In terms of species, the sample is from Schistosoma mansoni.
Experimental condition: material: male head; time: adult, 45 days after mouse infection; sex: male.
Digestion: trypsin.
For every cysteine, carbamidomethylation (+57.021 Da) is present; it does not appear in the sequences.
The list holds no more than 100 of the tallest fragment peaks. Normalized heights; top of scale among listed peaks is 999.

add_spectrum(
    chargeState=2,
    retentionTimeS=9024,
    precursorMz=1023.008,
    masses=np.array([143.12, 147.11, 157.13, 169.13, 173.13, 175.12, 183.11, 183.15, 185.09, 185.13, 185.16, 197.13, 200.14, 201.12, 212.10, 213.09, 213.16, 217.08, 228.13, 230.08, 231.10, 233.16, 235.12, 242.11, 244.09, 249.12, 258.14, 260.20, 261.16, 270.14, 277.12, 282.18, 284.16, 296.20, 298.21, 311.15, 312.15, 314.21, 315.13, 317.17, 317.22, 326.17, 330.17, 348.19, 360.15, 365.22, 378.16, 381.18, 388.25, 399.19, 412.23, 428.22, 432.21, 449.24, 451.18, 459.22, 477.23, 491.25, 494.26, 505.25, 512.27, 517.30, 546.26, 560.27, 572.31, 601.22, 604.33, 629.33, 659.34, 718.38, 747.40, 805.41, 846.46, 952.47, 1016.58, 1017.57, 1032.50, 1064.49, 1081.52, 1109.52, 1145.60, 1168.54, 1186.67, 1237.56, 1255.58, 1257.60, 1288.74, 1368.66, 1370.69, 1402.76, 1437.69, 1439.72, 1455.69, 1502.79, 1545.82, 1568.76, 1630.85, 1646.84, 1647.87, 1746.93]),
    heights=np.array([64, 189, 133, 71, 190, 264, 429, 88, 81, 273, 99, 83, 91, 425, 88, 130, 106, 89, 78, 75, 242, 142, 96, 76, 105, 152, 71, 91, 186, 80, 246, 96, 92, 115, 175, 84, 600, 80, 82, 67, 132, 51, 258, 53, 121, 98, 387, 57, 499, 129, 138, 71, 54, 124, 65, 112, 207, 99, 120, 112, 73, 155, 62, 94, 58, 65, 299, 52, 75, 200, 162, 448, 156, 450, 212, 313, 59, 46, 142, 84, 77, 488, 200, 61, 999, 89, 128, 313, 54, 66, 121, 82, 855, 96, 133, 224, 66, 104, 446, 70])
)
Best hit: VTEFLSLSSEFSNSEAGLK (confident)
Modified residues: none; Share of listed intensity explained: 62%; From protein: Dipeptidyl peptidase 3 (G4VG40); Protein positions: 120-138; Organism: Schistosoma mansoni; Neutral mass: 2044.001 Da; Residues the ladder does not order: V1-T2
Marked peaks: 147.11 = y1 +K | 260.20 = y2 +L | 317.22 = y3 +G | 388.25 = y4 +A | 517.30 = y5 +E | 604.33 = y6 +S | 718.38 = y7 +N | 805.41 = y8 +S | 952.47 = y9 +F | 1081.52 = y10 +E | 1168.54 = y11 +S | 1255.58 = y12 +S | 1368.66 = y13 +L | 1455.69 = y14 +S | 1568.76 = y15 +L | 201.12 = b2 +VT | 330.17 = b3 +E | 477.23 = b4 +F | 1064.49 = y10-NH3 | 1237.56 = y12-H2O | 1437.69 = y14-H2O | 183.11 = b2-H2O | 312.15 = b3-H2O | 459.22 = b4-H2O | 572.31 = b5-H2O | 659.34 = b6-H2O | 173.13 = a2 | 449.24 = a4 | 213.09 = int. TE-H2O | 217.08 = int. SE | 231.10 = int. TE | 233.16 = int. FL-CO | 249.12 = int. EF-CO | 261.16 = int. FL | 277.12 = int. EF | 296.20 = int. LSL-H2O | 314.21 = int. LSL | 348.19 = int. FLS | 360.15 = int. TEF-H2O | 378.16 = int. TEF | 451.18 = int. SSEF | 491.25 = int. TEFL
Further peaks fit a co-eluting peptide: LAIVTGSNTGIGLVTASELAR, 2+, precursor 1022.07. Ions: 175.12 = y1 | 185.13 = b2 | 298.21 = b3 | 747.40 = y7 | 846.46 = y8 | 1016.58 = y10 | 1545.82 = y16